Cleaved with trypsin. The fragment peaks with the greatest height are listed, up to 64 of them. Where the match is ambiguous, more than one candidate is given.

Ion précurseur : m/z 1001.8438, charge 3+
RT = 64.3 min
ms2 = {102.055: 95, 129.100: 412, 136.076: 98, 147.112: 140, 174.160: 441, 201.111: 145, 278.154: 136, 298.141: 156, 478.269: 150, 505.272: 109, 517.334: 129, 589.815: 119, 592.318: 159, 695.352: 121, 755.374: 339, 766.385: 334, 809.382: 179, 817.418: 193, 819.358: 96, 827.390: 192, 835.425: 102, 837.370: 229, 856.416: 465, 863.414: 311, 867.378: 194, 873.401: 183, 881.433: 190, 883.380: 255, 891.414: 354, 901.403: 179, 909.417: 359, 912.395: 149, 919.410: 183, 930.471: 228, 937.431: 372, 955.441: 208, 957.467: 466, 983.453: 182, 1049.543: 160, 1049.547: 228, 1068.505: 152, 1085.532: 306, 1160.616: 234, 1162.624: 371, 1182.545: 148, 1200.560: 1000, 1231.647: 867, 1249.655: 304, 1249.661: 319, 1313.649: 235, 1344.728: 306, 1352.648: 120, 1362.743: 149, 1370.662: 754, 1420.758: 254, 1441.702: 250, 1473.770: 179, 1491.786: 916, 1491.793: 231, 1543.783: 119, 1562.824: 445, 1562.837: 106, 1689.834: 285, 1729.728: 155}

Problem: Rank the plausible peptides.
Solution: APEALFHPSVLSLEAAGIDQTTYNSIMK
Match confidence: high
Alternative assignments: none in contention

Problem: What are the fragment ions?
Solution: immonium E 102.055 | immonium Y 136.076 | y1+ 147.112 | y2+ 278.154 | b3+ 298.141 | y4+ 478.269 | y5+ 592.318 | int. PEALFH 695.352 | y6+ 755.374 | b7+ 766.385 | y7+ 856.416 | y8+ 957.467 | b10+ 1049.543 | y9-NH3+ 1068.505 | y9+ 1085.532 | b11+ 1162.624 | y10-H2O+ 1182.545 | y10+ 1200.560 | b12-H2O+ 1231.647 | b12+ 1249.655 | y11+ 1313.649 | b13-H2O+ 1344.728 | y12-H2O+ 1352.648 | b13+ 1362.743 | y12+ 1370.662 | y13+ 1441.702 | b14-H2O+ 1473.770 | b14+ 1491.786 | b15+ 1562.824

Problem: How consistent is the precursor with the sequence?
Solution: The expected m/z is 1001.8426, making the error +1.2 ppm.